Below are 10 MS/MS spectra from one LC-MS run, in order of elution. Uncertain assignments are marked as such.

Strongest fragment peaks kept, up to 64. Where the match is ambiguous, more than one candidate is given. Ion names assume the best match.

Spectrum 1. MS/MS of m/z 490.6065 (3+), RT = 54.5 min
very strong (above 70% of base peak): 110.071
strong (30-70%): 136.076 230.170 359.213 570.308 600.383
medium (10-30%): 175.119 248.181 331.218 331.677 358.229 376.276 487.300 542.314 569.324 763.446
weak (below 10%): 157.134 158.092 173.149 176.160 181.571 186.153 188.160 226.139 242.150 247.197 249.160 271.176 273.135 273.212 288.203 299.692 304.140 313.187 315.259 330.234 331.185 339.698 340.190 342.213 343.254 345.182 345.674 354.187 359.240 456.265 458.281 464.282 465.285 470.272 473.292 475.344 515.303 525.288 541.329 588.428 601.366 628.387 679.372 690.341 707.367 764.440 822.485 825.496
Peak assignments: 110.071 [immonium H] | 136.076 [immonium Y] | 158.092 [y1-17] | 175.119 [y1] | 230.170 [cleaved tag] | 242.150 [int LQ] | 271.176 [y2-17] | 288.203 [y2] | 313.187 [int LQA] | 331.218 [a1] | 342.213 [y3-17] | 345.182 [b4-18^2+] | 345.674 [b4-17^2+] | 354.187 [b4^2+] | 359.213 [b1] | 359.240 [y3] | 456.265 [b2] | 470.272 [y4-17] | 487.300 [y4] | 542.314 [a3] | 570.308 [b3] | 600.383 [y5] | 679.372 [a4] | 690.341 [b4-17] | 707.367 [b4] | 763.446 [y6]
Candidate: [+229.1629]-Q[+0.9840]PNHYLQALR (confidence 60%) / [+229.1629]-QPN[+0.9840]HYLQALR (confidence 35%)
Organism: Mus musculus
Neutral mass: 1468.798 Da

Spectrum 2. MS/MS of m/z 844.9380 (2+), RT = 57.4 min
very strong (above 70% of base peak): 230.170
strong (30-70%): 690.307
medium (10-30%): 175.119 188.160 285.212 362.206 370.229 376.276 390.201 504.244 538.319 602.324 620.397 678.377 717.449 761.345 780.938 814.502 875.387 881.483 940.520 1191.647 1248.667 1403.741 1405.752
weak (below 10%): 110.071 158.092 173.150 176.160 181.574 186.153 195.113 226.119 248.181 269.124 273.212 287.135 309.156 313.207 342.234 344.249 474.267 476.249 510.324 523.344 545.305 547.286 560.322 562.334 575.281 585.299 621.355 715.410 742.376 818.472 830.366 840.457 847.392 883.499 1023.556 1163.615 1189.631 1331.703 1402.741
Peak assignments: 230.170 [cleaved tag] | 309.156 [int NPP] | 362.206 [a1] | 376.276 [y1] | 390.201 [b1] | 476.249 [a2] | 504.244 [b2] | 523.344 [y2] | 547.286 [a3] | 575.281 [b3] | 620.397 [y3] | 690.307 [b4] | 717.449 [y4] | 761.345 [b5] | 814.502 [y5] | 847.392 [a6] | 875.387 [b6]
Candidate: [+229.1629]-C[+57.0215]NADANPPPFK[+229.1629] (confidence 90%)
Theoretical neutral mass: 1687.8758 Da
Neutral mass: 1687.861 Da

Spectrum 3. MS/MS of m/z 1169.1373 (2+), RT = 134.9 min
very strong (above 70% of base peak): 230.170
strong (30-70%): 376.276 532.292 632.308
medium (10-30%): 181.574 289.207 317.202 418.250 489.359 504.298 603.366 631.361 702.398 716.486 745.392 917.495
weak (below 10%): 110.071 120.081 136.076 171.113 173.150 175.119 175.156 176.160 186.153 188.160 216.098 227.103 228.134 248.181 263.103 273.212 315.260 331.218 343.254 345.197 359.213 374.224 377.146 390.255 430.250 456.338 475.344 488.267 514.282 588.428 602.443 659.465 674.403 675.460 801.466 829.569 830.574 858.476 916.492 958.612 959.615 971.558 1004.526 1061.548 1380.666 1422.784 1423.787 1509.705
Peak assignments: 120.081 [immonium F] | 171.113 [int VA] | 216.098 [int TN] | 228.134 [int LGG] | 230.170 [cleaved tag] | 263.103 [int FD] | 289.207 [a1] | 317.202 [b1] | 376.276 [y1] | 377.146 [int GGFD] | 390.255 [a2] | 418.250 [b2] | 489.359 [y2] | 504.298 [a3] | 514.282 [b3-18] | 532.292 [b3] | 602.443 [y3] | 603.366 [a4] | 631.361 [b4] | 659.465 [y4] | 674.403 [a5] | 702.398 [b5] | 716.486 [y5] | 801.466 [b6] | 829.569 [y6] | 830.574 [y6 iso1] | 916.492 [b7] | 958.612 [y7]
Candidate: [+229.1629]-STNVAVDSGGFDELGGLLK[+229.1629] (confidence 99%)
Theoretical neutral mass: 2336.2629 Da
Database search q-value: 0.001
Organism: Mus musculus
Neutral mass: 2336.260 Da

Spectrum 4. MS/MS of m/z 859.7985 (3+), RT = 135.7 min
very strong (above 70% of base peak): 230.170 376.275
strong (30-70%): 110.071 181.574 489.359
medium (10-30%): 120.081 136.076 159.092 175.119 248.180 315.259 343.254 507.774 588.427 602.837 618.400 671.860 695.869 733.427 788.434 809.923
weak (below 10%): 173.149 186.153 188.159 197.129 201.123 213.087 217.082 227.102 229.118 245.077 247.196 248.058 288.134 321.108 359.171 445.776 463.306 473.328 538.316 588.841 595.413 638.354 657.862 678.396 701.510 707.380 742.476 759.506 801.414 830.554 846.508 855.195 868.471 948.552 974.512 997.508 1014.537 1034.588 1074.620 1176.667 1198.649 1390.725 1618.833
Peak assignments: 230.170 [cleaved tag] | 376.275 [y1] | 489.359 [y2] | 507.774 [b6^2+] | 618.400 [y3] | 671.860 [b9^2+] | 707.380 [b10^2+] | 733.427 [y4] | 846.508 [y5] | 868.471 [b5-17] | 997.508 [b6-17] | 1014.537 [b6] | 1034.588 [y7]
Candidate: [+229.1629]-ERLQEELSQAESTIDELK[+229.1629] as its M+1 isotope (confidence 99%)
Theoretical neutral mass: 2575.3747 Da
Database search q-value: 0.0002
Organism: Mus musculus
Neutral mass: 2576.374 Da (M+1 peak)

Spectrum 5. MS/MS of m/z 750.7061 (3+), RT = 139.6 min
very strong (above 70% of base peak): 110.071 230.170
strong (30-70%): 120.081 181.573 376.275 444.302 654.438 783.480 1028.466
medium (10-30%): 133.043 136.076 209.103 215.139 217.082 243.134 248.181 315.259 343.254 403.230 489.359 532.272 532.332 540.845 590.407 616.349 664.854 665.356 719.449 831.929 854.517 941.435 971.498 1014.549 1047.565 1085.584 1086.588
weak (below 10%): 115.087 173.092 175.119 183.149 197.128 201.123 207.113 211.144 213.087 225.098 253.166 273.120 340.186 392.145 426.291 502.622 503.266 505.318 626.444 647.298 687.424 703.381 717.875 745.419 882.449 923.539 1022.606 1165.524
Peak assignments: 110.071 [immonium H] | 120.081 [immonium F] | 133.043 [immonium C(cam)] | 183.149 [int PL-28] | 209.103 [int AH] | 211.144 [int PL] | 215.139 [int LE-28] | 225.098 [int HS] | 230.170 [cleaved tag] | 243.134 [int LE] | 273.120 [y2-17] | 315.259 [a1] | 340.186 [int PLE] | 343.254 [b1] | 392.145 [int FDE] | 403.230 [y3] | 426.291 [b2-18] | 444.302 [b2] | 532.272 [y4] | 626.444 [a4] | 647.298 [y5] | 654.438 [b4] | 783.480 [b5] | 854.517 [b6] | 941.435 [y7] | 1014.549 [b7] | 1028.466 [y8] | 1085.584 [b8] | 1086.588 [b8 iso1] | 1165.524 [y9]
Candidate: [+229.1629]-LTPLEAC[+57.0215]AHSFFDELRD (confidence 99%)
Theoretical neutral mass: 2249.0990 Da
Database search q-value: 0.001
Organism: Mus musculus
Neutral mass: 2249.096 Da
Termini: one end was not made by the enzyme

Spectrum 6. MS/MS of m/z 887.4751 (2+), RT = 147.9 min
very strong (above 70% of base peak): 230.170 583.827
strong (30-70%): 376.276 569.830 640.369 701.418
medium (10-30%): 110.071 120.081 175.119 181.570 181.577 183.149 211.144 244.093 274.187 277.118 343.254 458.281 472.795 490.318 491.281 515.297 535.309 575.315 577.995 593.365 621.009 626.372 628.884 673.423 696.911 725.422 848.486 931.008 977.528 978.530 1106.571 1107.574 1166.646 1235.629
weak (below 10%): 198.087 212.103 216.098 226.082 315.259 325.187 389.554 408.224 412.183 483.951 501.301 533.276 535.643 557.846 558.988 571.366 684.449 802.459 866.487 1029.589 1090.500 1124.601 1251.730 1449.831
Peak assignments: 175.119 [y1] | 230.170 [cleaved tag] | 274.187 [y2] | 315.259 [a1] | 343.254 [b1] | 458.281 [b2] | 571.366 [b3] | 684.449 [b4] | 1090.500 [y9]
Candidate: [+229.1629]-LDLIAQ[+0.9840]QMMPEVR (confidence 40%) / [+229.1629]-LDLIAQQ[+0.9840]MMPEVR (confidence 30%) / something else (confidence 30%)
Neutral mass: 1772.936 Da

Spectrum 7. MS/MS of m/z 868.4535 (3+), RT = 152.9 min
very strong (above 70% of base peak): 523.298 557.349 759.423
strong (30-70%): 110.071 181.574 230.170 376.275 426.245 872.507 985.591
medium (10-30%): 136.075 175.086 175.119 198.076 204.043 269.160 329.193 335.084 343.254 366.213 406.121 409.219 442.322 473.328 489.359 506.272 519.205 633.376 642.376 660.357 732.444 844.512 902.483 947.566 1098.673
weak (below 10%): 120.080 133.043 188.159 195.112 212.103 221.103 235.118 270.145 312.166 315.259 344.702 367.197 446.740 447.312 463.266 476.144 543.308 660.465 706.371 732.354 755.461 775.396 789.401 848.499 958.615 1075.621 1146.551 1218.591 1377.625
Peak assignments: 110.071 [immonium H] | 133.043 [immonium C(cam)] | 175.119 [y1] | 195.112 [int PP] | 230.170 [cleaved tag] | 235.118 [int HP] | 312.166 [y3-17] | 315.259 [a1] | 329.193 [y3] | 343.254 [b1] | 409.219 [y4-17] | 426.245 [y4] | 442.322 [b2] | 476.144 [int C[+57.0215]AED] | 506.272 [y5-17] | 523.298 [y5] | 557.349 [b3] | 660.357 [y6] | 759.423 [b4] | 789.401 [y7] | 844.512 [a5] | 872.507 [b5] | 902.483 [y8] | 985.591 [b6] | 1098.673 [b7] | 1146.551 [y10] | 1377.625 [y12]
Candidate: [+229.1629]-LVDW[+15.9949]IILQC[+57.0215]AEDIEHPPPGR (confidence 90%)
Theoretical neutral mass: 2602.3416 Da
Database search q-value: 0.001
Neutral mass: 2602.339 Da

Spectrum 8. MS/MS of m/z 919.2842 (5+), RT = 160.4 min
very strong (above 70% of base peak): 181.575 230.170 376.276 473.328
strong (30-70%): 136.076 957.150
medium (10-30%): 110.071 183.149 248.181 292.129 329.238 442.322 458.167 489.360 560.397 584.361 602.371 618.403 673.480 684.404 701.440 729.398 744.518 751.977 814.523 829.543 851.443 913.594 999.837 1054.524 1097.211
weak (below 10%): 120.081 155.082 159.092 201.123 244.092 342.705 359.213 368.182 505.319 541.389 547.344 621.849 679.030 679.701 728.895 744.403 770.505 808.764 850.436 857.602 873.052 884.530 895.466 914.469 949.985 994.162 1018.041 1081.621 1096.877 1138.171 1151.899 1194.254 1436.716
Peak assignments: 110.071 [immonium H] | 120.081 [immonium F] | 136.076 [immonium Y] | 230.170 [cleaved tag] | 244.092 [int DQ] | 292.129 [int QY] | 329.238 [b1] | 376.276 [y1] | 442.322 [b2] | 473.328 [y2] | 541.389 [b3] | 584.361 [y3-18] | 602.371 [y3] | 679.030 [b15^3+] | 701.440 [y4] | 814.523 [y5] | 851.443 [b19^3+] | 884.530 [b6] | 895.466 [b13-17^2+] | 913.594 [y6] | 957.150 [b22^3+] | 999.837 [b23^3+] | 1018.041 [b15^2+] | 1096.877 [b25^3+] | 1097.211 [b25^3+ iso1]
Candidate: [+229.1629]-VLVLDDTNHERERLDQLFEMADQYQYQVVLVEPK[+229.1629] as its M+1 isotope (confidence 90%)
Theoretical neutral mass: 4590.3834 Da
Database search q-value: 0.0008
Organism: Mus musculus
Neutral mass: 4591.385 Da (M+1 peak)

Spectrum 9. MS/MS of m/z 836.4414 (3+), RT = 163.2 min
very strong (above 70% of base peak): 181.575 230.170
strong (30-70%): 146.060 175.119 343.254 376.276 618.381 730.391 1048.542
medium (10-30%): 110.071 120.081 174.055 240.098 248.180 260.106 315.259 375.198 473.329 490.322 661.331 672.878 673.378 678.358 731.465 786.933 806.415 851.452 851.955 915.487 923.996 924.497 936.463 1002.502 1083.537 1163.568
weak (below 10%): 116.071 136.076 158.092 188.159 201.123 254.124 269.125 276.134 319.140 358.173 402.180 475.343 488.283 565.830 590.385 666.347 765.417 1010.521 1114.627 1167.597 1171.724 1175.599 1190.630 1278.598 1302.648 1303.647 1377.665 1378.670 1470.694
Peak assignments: 120.081 [immonium F] | 158.092 [y1-17] | 175.119 [y1] | 230.170 [cleaved tag] | 276.134 [int FQ] | 315.259 [a1] | 319.140 [int QW[+3.9949]] | 343.254 [b1] | 358.173 [y3-17] | 375.198 [y3] | 488.283 [y4] | 490.322 [b2] | 565.830 [b7^2+] | 590.385 [a3] | 618.381 [b3] | 661.331 [y5-17] | 672.878 [b9^2+] | 673.378 [b9^2+ iso1] | 678.358 [y5] | 730.391 [b10^2+] | 731.465 [b4] | 786.933 [b11^2+] | 806.415 [y6] | 851.452 [b12^2+] | 851.955 [b12^2+ iso1] | 915.487 [b13^2+] | 936.463 [y15-18^2+] | 1010.521 [b14^2+] | 1048.542 [y8] | 1163.568 [y9] | 1278.598 [y10] | 1377.665 [y11] | 1378.670 [y11 iso1]
Candidate: [+229.1629]-LFQLNREVDDLEQW[+3.9949]IAER (confidence 90%)
Theoretical neutral mass: 2506.3019 Da
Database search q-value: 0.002
Organism: Mus musculus
Neutral mass: 2506.302 Da

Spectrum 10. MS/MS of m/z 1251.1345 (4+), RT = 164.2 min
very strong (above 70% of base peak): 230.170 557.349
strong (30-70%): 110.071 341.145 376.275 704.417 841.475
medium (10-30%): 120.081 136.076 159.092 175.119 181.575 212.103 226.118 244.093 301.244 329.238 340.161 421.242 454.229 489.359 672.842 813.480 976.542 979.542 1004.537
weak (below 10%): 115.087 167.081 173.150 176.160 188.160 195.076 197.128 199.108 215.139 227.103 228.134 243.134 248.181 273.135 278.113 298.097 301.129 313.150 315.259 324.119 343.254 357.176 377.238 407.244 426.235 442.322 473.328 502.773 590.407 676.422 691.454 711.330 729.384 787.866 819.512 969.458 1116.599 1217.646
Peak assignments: 110.071 [immonium H] | 120.081 [immonium F] | 136.076 [immonium Y] | 159.092 [immonium W] | 197.128 [int LT-18] | 212.103 [int PN] | 215.139 [int LT] | 226.118 [int QP] | 228.134 [int NL] | 230.170 [cleaved tag] | 243.134 [int EL] | 244.093 [int NE] | 273.135 [int HY-28] | 278.113 [int YN] | 298.097 [int HC[+57.0215]] | 301.129 [int HY] | 301.244 [a1] | 329.238 [b1] | 340.161 [int PQN] | 341.145 [int PNE] | 357.176 [int NEL] | 376.275 [y1] | 421.242 [b5^2+] | 442.322 [b2] | 454.229 [int PNEL] | 489.359 [y2] | 502.773 [b6^2+] | 557.349 [b3] | 590.407 [y3] | 672.842 [b9^2+] | 676.422 [a4] | 691.454 [y4] | 704.417 [b4] | 711.330 [int PQNLEE] | 729.384 [b10^2+] | 813.480 [a5] | 819.512 [y5] | 841.475 [b5] | 976.542 [a6] | 979.542 [y6] | 1004.537 [b6] | 1116.599 [y7] | 1217.646 [y8]
Candidate: [+229.1629]-VIDFHYPNELLQEYNWELADQPQNLEEILTHC[+57.0215]QTTLK[+229.1629] as its M+1 isotope (confidence 85%) / something else (confidence 15%)
Theoretical neutral mass: 4999.5108 Da
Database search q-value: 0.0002
Organism: Mus musculus
Neutral mass: 5000.509 Da (M+1 peak)

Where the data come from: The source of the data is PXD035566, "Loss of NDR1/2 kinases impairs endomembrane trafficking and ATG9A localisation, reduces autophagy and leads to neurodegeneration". The sample was taken from Mus musculus. Digestion of the proteins employed trypsin. Acquisition: HCD on Orbitrap Eclipse.